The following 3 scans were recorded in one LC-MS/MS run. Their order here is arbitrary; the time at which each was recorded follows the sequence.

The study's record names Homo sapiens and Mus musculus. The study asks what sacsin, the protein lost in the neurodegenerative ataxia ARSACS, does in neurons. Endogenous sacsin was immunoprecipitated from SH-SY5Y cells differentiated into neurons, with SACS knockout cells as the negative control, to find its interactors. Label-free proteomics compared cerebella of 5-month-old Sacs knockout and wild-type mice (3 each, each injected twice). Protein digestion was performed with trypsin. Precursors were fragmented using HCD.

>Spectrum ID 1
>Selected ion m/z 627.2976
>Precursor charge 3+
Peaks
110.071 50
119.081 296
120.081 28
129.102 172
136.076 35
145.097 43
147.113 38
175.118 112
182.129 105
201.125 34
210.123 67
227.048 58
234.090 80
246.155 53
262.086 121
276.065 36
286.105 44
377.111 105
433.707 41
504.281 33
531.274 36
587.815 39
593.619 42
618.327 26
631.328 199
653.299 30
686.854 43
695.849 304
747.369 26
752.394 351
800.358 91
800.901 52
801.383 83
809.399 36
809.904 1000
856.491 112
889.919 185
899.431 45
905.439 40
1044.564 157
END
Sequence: TC[Carbamidomethyl]DLESLRGTNESLER
Confidence: high
Fragment annotation: 175.118: y1; 504.281: y4; 747.369: y6; 905.439: y8; 531.274: y9++; 587.815: y10++; 631.328: y11++; 695.849: y12++; 752.394: y13++; 809.904: y14++; 889.919: y15++; 593.619: y15+++; 262.086: b2; 377.111: b3; 686.854: y12-H2O++; 800.901: y14-H2O++; 801.383: y14-NH3++; 234.090: a2; 201.125: int. SL; 276.065: int. C[Carbamidomethyl]D
Elution time: 34.0 minutes

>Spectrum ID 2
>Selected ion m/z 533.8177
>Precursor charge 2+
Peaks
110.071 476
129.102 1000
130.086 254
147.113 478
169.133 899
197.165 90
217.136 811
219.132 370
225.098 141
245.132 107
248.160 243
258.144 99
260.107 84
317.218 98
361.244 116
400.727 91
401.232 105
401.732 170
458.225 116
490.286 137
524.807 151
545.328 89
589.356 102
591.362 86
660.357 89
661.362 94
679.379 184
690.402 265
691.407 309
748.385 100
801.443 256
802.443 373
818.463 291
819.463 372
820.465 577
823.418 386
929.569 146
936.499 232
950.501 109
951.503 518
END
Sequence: HSVLLEIQK
Confidence: high
Fragment annotation: 147.113: y1; 929.569: y8; 225.098: b2; 219.132: b4++; 679.379: b6; 129.102: y1-H2O; 130.086: y1-NH3; 258.144: y2-NH3; 661.362: b6-H2O; 524.807: precursor-H2O++; 110.071: imm. H
Elution time: 30.5 minutes

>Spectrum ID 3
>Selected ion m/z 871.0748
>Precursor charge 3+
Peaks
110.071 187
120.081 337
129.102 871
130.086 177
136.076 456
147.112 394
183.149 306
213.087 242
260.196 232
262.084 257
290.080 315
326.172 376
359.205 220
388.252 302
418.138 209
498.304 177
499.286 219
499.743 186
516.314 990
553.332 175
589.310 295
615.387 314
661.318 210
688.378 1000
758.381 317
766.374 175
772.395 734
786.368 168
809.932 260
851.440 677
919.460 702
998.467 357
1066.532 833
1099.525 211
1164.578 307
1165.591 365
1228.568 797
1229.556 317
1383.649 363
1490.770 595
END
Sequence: RGFEVVYM[Oxidation]TEPIDEYC[Trioxidation]VQQLK
Confidence: fairly high
Fragment annotation: 147.112: y1; 260.196: y2; 388.252: y3; 516.314: y4; 615.387: y5; 766.374: y6; 1383.649: y11; 589.310: b5; 688.378: b6; 851.440: b7; 998.467: b8; 499.743: b8++; 1099.525: b9; 1228.568: b10; 129.102: y1-H2O; 130.086: y1-NH3; 498.304: y4-H2O; 499.286: y4-NH3; 326.172: int. PID; 120.081: imm. F; 136.076: imm. Y
Elution time: 63.0 minutes